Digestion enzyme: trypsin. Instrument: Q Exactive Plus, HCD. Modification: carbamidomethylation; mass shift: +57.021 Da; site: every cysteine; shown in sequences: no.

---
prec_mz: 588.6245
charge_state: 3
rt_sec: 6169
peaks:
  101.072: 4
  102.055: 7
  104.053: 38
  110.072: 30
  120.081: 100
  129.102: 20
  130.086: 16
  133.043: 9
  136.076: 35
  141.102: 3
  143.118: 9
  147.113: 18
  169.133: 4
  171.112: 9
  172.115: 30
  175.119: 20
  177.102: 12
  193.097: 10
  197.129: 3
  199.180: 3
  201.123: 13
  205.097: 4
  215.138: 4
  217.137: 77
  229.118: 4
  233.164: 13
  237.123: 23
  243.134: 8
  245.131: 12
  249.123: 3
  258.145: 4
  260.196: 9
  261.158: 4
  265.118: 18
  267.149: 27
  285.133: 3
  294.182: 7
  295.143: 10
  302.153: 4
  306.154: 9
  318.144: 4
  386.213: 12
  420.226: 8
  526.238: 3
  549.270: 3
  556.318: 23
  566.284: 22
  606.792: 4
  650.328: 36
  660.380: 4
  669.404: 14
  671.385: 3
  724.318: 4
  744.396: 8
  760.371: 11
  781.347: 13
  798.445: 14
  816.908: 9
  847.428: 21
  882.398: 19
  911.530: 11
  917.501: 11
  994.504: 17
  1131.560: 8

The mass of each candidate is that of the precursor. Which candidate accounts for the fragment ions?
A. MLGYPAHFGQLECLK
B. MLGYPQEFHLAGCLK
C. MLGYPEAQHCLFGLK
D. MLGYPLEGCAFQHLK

Candidate A.

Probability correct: 0.99
Fragment matches: 101.072 is Q immonium, 102.055 is E immonium, 104.053 is M immonium, 110.072 is H immonium, 120.081 is F immonium, 129.102 is y1-H2O, 130.086 is y1-NH3, 133.043 is C(cam) immonium, 136.076 is Y immonium, 143.118 is LG-CO internal, 147.113 is y1, 171.112 is LG internal, 177.102 is FG-CO internal, 205.097 is FG internal, 215.138 is LE-CO internal, 217.137 is a2, 243.134 is LE internal, 245.131 is b2, 260.196 is y2, 285.133 is HF internal, 302.153 is b3, 306.154 is PAH internal, 318.144 is GYP internal, 420.226 is y3, 549.270 is y4, 566.284 is y9(2+), 650.328 is y11(2+), 760.371 is y13(2+), 816.908 is y14(2+), 847.428 is y7, 994.504 is y8, 1131.560 is y9